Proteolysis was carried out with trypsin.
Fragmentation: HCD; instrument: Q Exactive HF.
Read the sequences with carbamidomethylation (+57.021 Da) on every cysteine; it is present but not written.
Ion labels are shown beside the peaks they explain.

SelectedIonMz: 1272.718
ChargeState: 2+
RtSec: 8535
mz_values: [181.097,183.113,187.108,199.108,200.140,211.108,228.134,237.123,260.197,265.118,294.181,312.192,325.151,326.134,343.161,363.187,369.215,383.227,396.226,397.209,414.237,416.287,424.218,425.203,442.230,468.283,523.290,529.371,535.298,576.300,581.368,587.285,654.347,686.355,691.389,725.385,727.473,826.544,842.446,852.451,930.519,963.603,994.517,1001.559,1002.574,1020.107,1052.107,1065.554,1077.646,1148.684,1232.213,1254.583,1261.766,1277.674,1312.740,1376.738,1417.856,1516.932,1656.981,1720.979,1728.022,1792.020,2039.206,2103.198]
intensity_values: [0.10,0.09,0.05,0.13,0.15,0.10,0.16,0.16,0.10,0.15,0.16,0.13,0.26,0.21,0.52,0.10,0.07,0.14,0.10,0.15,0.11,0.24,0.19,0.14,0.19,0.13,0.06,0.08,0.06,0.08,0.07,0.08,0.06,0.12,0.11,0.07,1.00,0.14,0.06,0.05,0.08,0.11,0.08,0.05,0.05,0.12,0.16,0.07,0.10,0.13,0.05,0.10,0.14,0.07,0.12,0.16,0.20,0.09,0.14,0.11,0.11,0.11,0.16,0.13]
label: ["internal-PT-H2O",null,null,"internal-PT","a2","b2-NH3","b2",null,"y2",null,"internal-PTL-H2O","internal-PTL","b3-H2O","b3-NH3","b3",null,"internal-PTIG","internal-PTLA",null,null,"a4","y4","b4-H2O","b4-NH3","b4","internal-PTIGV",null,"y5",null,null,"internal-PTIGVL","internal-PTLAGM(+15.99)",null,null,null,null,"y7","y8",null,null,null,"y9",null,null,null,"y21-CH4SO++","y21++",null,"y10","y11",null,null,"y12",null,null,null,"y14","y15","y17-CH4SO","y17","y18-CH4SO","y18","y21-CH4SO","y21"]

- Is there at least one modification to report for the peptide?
  Yes, record oxidation on M10.

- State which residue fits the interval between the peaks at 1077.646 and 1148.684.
  The gap is 71.038, which matches alanine (A), residue mass 71.037.

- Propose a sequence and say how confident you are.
  #1 QVDVPTLAGM(+15.99)VGVLANHVPTIGVLK (very high)

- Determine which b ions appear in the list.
  b2, b3 and b4.

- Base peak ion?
  m/z 727.473 is identified as y7, representing the last 7 residues (PTIGVLK), charge 1+.

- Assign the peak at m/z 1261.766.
  The ion observed at m/z 1261.766 is y12. It represents the last 12 residues (LANHVPTIGVLK), charge 1+.

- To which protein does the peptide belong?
  ATP synthase subunit delta, mitochondrial (F58F12.1, Q09544, Caenorhabditis elegans), residues 50 to 74.